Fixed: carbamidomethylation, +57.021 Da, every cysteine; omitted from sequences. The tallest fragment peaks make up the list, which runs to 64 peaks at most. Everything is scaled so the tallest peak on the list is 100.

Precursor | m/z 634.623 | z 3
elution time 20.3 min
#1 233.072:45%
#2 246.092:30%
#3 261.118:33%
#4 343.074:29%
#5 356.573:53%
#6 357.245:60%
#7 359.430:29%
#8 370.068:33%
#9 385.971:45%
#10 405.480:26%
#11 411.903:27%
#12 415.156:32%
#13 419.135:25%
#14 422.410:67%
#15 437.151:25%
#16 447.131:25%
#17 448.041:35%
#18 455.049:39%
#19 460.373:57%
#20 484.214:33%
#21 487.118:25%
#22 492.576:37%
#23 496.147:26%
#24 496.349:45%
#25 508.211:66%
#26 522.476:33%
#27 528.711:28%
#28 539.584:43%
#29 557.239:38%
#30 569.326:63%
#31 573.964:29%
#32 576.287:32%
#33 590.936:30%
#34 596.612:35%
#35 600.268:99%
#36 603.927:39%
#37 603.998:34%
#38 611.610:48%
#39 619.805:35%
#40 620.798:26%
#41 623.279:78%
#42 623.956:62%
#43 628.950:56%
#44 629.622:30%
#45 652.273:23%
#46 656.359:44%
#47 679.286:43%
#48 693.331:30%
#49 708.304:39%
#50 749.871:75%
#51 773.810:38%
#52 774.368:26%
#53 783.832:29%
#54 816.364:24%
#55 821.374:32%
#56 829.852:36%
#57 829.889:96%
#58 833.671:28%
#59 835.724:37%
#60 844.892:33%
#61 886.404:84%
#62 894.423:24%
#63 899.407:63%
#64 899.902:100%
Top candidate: NECFLSHKDDSPDLPK - 99%
Elemental formula: C81H124N22O29S
Calculated monoisotopic mass: 1900.8625 Da
Explained intensity: 26%
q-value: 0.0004
Protein match: Albumin (ALB, P02769)
Position in protein: 123-138
Protein's organism: Bos taurus
Residues the ladder does not order: F4-L5, H7-K8, P12-D13, P15-K16
Ion assignments: y3 357.245 | y5 569.326 | y6 656.359 | y8 886.404 | y10++ 576.287 | y11++ 619.805 | y13++ 749.871 | y14++ 829.889 | y15++ 894.423 | y15+++ 596.612 | b14++ 829.852 | y14-NH3++ 821.374 | b9-H2O++ 557.239 | precursor-NH3+++ 628.950

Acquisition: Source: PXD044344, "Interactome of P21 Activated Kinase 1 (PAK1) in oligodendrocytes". The sample was obtained from Rattus norvegicus. Conditions of this sample: material: primary oligodendrocyte culture cells; treatment: anti-PAK1 immunoprecipitation; time: 4 days in vitro; extract: PAK1 immunoprecipitate, in-gel trypsin digest. Protein cleavage by trypsin. Source instrument: timsTOF Pro.